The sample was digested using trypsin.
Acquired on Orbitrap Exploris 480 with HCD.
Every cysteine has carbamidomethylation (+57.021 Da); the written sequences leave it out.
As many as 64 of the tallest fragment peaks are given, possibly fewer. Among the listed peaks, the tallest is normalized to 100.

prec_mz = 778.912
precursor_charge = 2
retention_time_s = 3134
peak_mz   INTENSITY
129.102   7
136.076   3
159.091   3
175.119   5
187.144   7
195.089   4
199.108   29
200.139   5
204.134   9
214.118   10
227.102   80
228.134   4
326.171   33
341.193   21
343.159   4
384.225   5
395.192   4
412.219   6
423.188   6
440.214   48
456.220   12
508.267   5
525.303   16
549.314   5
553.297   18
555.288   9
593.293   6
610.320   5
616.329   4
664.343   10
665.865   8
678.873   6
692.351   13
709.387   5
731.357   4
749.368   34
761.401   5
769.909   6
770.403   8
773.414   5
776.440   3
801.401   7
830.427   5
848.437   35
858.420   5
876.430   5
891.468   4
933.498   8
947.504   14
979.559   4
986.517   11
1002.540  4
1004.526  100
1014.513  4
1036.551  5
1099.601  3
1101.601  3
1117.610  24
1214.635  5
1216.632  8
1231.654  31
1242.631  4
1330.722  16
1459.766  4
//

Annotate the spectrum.
y1-H2O 129.102 | internal-GH 195.089 | a2 199.108 | internal-NI-CO 200.139 | y2 204.134 | internal-VN 214.118 | b2 227.102 | internal-NI 228.134 | b3 326.171 | y3 341.193 | internal-EVN 343.159 | internal-VNIG 384.225 | a4 412.219 | b4-NH3 423.188 | b4 440.214 | y4 456.220 | a5 525.303 | b5 553.297 | y5 555.288 | b6-NH3 593.293 | b6 610.320 | y12++ 616.329 | y13++ 665.865 | y6 692.351 | b7 709.387 | y7-H2O 731.357 | y7 749.368 | precursor-H2O++ 769.909 | precursor-NH3++ 770.403 | y8-H2O 830.427 | y8 848.437 | y9 947.504 | y10-H2O 986.517 | b10 1002.540 | y10 1004.526 | y11-H2O 1099.601 | b11 1101.601 | y11 1117.610 | y12-NH3 1214.635 | b12 1216.632 | y12 1231.654 | y13 1330.722 | y14 1459.766

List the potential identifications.
PEVNIGVVGHVDHGK, probability 0.99

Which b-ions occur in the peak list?
b2, b3, b4, b5, b6, b7, b10, b11 and b12.

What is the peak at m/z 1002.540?
m/z 1002.540, ion b10, the first 10 residues (PEVNIGVVGH), charge 1+.

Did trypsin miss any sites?
Zero.

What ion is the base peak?
The ion y10 accounts for m/z 1004.526: the last 10 residues (GVVGHVDHGK), charge 1+.